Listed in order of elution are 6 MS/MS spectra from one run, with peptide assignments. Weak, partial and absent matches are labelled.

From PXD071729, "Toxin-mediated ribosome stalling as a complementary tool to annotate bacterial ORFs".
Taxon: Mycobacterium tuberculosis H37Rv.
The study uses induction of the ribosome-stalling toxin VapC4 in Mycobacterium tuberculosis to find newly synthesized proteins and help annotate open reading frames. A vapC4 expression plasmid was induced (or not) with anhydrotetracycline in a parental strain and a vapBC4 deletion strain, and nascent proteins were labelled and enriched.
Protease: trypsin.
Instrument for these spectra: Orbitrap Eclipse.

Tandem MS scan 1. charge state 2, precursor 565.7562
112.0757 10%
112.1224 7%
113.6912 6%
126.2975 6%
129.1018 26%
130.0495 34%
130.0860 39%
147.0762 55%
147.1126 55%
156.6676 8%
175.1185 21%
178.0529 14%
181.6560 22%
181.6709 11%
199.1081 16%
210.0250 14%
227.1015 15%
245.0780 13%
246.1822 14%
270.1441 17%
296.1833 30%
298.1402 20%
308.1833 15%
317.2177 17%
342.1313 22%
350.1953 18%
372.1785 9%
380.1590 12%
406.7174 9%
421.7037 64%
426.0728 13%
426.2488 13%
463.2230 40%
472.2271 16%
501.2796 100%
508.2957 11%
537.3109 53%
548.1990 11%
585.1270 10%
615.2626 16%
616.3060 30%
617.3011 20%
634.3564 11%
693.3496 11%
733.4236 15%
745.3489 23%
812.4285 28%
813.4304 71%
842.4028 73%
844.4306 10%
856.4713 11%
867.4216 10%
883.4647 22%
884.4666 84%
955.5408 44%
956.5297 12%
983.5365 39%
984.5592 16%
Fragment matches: no ion series assigned
Match: unknown

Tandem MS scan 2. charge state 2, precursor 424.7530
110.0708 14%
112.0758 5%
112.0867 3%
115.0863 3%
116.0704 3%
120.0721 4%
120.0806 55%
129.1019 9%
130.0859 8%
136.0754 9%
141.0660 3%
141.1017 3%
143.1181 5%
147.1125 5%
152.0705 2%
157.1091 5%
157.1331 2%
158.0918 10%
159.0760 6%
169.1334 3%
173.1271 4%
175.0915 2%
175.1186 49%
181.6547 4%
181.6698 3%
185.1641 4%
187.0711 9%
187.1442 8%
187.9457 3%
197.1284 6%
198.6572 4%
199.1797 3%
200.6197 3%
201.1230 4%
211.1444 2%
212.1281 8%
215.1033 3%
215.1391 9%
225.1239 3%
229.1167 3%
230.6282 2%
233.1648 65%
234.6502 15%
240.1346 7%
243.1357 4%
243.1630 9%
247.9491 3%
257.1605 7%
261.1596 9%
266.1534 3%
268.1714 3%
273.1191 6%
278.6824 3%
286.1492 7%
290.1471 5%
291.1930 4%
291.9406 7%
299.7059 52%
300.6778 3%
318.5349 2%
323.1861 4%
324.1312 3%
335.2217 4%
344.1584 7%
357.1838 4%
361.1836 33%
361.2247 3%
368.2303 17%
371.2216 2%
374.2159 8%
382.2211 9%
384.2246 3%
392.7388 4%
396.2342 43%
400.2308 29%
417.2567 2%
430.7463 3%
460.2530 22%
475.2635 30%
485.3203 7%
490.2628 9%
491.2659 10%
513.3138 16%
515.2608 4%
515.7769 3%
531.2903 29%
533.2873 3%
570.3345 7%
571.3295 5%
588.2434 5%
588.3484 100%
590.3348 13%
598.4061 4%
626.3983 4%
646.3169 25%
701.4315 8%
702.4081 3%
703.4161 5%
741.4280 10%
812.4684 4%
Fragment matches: 175.12 -> y1; 374.22 -> y3; 475.26 -> y4; 588.35 -> y5; 701.43 -> y6; 261.16 -> b2; 157.11 -> y1-H2O; 158.09 -> y1-NH3; 286.15 -> y2-NH3; 570.33 -> y5-H2O; 233.16 -> a2; 112.09 -> imm. R-NH3; 120.08 -> imm. F
Match: FILTAQR (highly likely)
Mods: none
Likely co-fragmented peptide: RKDLLDAVADR (3+, m/z 424.57): 290.15 -> y2; 361.18 -> y3; 400.23 -> b3; 460.25 -> y4; 513.31 -> b4; 531.29 -> y5; 626.40 -> b5; 646.32 -> y6; 741.43 -> b6; 812.47 -> b7

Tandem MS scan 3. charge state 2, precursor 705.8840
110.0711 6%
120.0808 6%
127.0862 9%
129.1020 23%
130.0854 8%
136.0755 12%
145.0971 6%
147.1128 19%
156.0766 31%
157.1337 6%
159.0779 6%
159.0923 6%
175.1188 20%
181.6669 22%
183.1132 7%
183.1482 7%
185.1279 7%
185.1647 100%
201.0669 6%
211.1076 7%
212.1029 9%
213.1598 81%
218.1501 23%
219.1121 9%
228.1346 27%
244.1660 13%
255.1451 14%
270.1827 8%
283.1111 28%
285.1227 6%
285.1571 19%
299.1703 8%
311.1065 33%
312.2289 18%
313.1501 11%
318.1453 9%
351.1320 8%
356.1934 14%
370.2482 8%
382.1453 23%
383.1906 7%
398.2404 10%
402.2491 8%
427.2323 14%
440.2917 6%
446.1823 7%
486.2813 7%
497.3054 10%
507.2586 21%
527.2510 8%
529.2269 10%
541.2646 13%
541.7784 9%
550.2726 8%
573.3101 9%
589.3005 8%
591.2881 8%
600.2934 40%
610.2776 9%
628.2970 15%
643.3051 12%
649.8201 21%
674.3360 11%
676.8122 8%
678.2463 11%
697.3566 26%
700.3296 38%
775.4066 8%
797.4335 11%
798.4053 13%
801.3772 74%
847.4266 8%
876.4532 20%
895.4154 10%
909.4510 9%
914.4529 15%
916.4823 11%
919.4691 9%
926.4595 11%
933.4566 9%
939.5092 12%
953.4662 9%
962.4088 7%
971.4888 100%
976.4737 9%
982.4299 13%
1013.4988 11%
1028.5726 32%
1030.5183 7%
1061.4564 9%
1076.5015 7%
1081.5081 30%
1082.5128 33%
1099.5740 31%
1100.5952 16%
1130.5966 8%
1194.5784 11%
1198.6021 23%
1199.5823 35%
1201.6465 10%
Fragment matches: no ion series assigned
Match: none found

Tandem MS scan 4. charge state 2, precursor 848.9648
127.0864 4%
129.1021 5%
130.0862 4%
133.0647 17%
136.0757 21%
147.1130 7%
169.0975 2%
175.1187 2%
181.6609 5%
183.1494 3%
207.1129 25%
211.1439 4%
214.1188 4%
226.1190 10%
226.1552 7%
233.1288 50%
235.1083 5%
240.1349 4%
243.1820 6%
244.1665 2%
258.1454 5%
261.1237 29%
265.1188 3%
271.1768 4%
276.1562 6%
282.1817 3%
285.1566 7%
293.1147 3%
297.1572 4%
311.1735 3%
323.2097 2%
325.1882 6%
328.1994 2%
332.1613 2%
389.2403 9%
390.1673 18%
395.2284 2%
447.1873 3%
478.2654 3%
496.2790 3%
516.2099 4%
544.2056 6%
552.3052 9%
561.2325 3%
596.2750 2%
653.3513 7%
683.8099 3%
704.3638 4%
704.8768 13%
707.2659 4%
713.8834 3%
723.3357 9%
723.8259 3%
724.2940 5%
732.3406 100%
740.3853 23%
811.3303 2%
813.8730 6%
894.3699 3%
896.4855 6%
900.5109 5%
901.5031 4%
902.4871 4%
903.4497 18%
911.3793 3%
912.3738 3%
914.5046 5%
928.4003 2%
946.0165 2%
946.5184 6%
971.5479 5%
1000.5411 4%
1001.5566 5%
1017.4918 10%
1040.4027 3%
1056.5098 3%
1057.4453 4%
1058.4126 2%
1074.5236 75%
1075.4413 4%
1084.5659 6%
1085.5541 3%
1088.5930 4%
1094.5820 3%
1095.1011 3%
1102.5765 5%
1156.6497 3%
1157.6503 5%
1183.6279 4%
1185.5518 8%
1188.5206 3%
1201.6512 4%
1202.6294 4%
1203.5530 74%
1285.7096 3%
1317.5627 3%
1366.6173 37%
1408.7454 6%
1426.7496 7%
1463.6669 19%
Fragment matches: no ion series assigned
Match: no confident match
Some peaks fit a peptide that may have been co-isolated: AYPYEGNYSTYLEK (2+, m/z 849.39): 147.11 -> y1; 235.11 -> b2; 276.16 -> y2; 332.16 -> b3; 389.24 -> y3; 552.31 -> y4; 653.35 -> y5; 740.39 -> y6; 903.45 -> y7; 1017.49 -> y8; 1203.55 -> y10; 1366.62 -> y11; 1463.67 -> y12

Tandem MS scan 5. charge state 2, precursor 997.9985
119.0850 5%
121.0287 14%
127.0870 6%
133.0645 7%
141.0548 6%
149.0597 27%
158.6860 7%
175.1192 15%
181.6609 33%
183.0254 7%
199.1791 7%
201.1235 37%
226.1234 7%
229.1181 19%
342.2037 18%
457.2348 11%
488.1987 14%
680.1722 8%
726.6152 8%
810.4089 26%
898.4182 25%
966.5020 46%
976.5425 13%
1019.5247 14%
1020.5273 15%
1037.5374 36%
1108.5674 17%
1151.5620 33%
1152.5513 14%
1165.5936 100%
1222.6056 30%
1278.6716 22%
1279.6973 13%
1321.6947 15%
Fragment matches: no ion series assigned
Match: no confident match
Some peaks fit a peptide that may have been co-isolated: DLLDSGDIGAAGVSNYSLAR (2+, m/z 997.49): 175.12 -> y1; 229.12 -> b2; 342.20 -> b3; 810.41 -> y7; 966.50 -> y9; 1037.54 -> y10; 1108.57 -> y11; 1165.59 -> y12; 1278.67 -> y13

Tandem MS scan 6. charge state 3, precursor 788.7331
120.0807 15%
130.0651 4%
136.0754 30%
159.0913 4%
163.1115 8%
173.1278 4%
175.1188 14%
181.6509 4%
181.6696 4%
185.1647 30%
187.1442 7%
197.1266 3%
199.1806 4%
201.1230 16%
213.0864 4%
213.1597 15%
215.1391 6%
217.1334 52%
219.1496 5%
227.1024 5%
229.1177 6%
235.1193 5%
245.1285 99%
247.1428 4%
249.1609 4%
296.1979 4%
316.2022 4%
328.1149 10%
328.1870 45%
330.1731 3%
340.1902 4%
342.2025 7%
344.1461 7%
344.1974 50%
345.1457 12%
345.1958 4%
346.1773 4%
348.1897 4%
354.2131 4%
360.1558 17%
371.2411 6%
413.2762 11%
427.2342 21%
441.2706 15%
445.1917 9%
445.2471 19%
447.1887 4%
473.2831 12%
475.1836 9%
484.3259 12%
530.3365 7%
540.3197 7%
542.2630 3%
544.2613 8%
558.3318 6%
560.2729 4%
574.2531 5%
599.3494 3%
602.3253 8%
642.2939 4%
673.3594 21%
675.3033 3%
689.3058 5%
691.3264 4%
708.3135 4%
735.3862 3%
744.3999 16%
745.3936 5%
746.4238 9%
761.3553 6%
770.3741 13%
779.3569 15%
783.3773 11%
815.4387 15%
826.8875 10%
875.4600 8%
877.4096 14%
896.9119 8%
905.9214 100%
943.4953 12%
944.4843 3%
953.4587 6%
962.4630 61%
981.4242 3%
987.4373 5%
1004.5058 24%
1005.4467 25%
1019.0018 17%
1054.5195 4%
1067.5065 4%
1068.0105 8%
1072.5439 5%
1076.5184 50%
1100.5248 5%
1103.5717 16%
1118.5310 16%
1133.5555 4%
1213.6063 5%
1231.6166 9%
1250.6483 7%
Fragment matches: no ion series assigned
Match: unidentified